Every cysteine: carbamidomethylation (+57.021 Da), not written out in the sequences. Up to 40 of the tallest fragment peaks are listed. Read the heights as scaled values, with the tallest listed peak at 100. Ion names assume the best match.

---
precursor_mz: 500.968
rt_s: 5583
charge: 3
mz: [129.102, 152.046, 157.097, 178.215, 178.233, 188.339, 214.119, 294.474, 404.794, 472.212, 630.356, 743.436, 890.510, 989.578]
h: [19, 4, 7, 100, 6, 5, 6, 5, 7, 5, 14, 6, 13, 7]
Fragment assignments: 129.102 is a2 | 630.356 is y5 | 890.510 is y7 | 157.097 is b2 | 989.578 is y8 | 743.436 is y6
Assignment: GVLK(gg)VFLENVIR
ID confidence: strong, 90%
Alternatives: none
PTMs: a diglycine remnant of ubiquitin on K4
Molecular formula: C69H117N19O18
Explained intensity: 32%
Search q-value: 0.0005
Organism: Homo sapiens

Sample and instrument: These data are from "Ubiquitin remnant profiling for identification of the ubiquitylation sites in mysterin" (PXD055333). The sample was prepared from Homo sapiens. Sample details: strain: HEK293T; material: cells; genotype: mysterin wild type overexpression; extract: K-ε-GG ubiquitin remnant peptide enrichment. Peptides were generated by digestion with trypsin. Fragmentation: HCD; instrument: Orbitrap Fusion Lumos.